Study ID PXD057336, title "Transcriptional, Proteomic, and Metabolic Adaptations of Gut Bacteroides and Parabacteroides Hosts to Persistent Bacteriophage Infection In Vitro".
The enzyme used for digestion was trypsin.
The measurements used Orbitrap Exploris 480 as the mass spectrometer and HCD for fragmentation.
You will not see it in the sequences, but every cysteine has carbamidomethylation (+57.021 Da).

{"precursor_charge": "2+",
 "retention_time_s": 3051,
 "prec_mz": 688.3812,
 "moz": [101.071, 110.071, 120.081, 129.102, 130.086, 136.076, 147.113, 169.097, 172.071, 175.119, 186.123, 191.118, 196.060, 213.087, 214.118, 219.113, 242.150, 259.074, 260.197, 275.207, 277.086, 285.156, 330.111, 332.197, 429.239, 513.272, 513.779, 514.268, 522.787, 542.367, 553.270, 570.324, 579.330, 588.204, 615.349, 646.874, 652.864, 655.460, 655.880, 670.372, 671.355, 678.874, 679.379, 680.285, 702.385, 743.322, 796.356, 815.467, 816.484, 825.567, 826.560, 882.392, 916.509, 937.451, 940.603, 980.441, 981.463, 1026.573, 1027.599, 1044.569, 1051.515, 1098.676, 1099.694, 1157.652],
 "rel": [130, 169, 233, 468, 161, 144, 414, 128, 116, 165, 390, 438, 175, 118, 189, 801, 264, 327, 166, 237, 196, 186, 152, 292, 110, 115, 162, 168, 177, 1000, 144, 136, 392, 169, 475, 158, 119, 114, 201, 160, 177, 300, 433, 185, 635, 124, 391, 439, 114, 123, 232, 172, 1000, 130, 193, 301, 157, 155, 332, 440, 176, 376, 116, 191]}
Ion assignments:
* 101.071 = imm(Q)
* 120.081 = imm(F)
* 129.102 = y1-H2O
* 130.086 = y1-NH3
* 147.113 = y1
* 191.118 = a2
* 219.113 = b2
* 242.150 = internal LQ
* 275.207 = y2
* 332.197 = b3
* 513.779 = y9-H2O++
* 522.787 = y9++
* 570.324 = y10-H2O++
* 579.330 = y10++
* 615.349 = y5
* 652.864 = y11++
* 679.379 = precursor-H2O++
* 702.385 = y6
* 815.467 = y7
* 916.509 = y8
* 1044.569 = y9
* 1157.652 = y10
Proposed peptides:
  AFLQTLSPENKK [0.99]
Molecular formula: C62H102N16O19
Precursor mass error: -2.1 ppm
Share of listed intensity explained: 48%
Bonds covered: 9 of 11
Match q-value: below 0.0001